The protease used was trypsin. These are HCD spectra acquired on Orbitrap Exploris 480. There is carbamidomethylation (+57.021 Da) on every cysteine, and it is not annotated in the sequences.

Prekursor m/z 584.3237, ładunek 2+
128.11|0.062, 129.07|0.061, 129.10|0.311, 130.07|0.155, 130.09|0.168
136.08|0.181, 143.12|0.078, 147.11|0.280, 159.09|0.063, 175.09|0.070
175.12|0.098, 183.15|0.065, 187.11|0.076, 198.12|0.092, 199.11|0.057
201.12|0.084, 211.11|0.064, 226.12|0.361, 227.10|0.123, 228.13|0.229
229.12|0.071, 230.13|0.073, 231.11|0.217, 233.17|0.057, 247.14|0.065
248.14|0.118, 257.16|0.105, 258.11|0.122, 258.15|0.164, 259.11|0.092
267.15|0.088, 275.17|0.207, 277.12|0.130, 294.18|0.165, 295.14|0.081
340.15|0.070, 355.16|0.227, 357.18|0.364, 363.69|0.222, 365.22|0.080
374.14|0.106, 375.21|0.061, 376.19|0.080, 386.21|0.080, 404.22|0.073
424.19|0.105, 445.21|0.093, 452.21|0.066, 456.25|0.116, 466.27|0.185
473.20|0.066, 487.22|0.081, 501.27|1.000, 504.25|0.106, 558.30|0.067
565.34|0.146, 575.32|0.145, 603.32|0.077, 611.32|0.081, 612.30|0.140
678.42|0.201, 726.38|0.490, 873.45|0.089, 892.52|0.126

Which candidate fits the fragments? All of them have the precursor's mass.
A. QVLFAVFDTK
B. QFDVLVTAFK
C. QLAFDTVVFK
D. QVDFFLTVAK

The answer is QFDVLVTAFK, option B. Compare the matched b and y ions: 2 for A, 8 for B, 2 for C and 3 for D.

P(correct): 99%
Fragment ions: y1 147.11, y2 294.18, y3 365.22, y4 466.27, y5 565.34, y6 678.42, y8 892.52, b5 603.32, y1-H2O 129.10, y1-NH3 130.09, b2-NH3 259.11, b3-NH3 374.14, b4-NH3 473.20, a2 248.14, p-H2O++ 575.32
Further peaks fit a co-eluting peptide: VQEVFFEFPQPEQK (3+, m/z 584.63): b2 228.13, y2 275.17, b3 357.18, y3 404.22, b4 456.25, y4 501.27, y6 726.38, y7 873.45